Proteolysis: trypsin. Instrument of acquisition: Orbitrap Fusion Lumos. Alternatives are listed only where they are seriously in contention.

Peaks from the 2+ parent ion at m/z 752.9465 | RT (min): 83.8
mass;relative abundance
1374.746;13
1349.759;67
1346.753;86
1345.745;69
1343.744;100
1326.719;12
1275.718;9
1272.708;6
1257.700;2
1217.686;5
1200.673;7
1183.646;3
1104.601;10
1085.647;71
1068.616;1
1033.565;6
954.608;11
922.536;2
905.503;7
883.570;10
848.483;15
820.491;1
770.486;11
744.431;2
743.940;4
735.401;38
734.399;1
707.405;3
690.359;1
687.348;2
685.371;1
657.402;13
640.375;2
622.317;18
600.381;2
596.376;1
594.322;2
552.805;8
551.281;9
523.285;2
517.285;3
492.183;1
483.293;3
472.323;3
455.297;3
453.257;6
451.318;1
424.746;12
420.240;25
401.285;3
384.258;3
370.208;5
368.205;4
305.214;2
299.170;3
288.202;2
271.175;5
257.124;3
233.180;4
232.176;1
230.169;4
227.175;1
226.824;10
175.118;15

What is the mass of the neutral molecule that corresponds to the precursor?
From (m/z − 1.00728) × 2 we get 1503.878 Da.

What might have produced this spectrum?
* [TMTpro]-DMALIGQALIR | secure

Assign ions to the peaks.
175.118 -> y1, 288.202 -> y2, 401.285 -> y3, 472.323 -> y4, 600.381 -> y5, 657.402 -> y6, 770.486 -> y7, 883.570 -> y8, 954.608 -> y9, 1085.647 -> y10, 420.240 -> b1, 551.281 -> b2, 622.317 -> b3, 735.401 -> b4, 848.483 -> b5, 905.503 -> b6, 1033.565 -> b7, 1104.601 -> b8, 1217.686 -> b9, 271.175 -> y2-NH3, 384.258 -> y3-NH3, 455.297 -> y4-NH3, 640.375 -> y6-NH3, 1068.616 -> y10-NH3, 523.285 -> a2, 594.322 -> a3, 707.405 -> a4, 820.491 -> a5, 743.940 -> p-H2O++, 744.431 -> p-NH3++, 227.175 -> int. LI, 257.124 -> int. GQA, 299.170 -> int. IGQ, 370.208 -> int. IGQA, 305.214 -> whole tag

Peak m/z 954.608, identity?
The identity of the m/z 954.608 peak is y9: the last 9 residues (ALIGQALIR), charge 1+.

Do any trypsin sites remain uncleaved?
It has none.